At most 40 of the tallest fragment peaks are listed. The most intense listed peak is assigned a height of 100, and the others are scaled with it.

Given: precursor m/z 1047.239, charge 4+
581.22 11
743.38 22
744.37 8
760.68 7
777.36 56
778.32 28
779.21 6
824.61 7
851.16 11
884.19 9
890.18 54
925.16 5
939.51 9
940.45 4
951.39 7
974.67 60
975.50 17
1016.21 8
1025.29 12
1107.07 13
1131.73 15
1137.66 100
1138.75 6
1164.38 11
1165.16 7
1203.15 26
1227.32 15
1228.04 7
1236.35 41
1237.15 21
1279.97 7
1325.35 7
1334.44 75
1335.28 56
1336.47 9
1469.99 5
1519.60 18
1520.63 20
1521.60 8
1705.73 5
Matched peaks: y5 = 581.22; y7 = 777.36; y14 = 1519.60; b14 2+ = 925.16; b15 2+ = 974.67; b16 2+ = 1025.29; b18 2+ = 1164.38; b20 2+ = 1236.35; b22 2+ = 1334.44; b25 2+ = 1469.99; b16-H2O 2+ = 1016.21; b22-H2O 2+ = 1325.35; y7 iso1 = 778.32; y14 iso1 = 1520.63
Candidates: {"(+229.16)-VEYTPYEEGLHSVDVTYDGSPVPSSPFQVPVTEGC(+57.02)D": "90%"}
Monoisotopic mass: 4184.9251 Da
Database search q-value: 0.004
Specificity: one end was not made by the enzyme

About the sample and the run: Source organism: Homo sapiens. Experimental condition: fraction: 17. Enzyme: trypsin. The measurements used Orbitrap Fusion Lumos as the mass spectrometer and CID for fragmentation. Fragment m/z values are accurate only to about 0.5.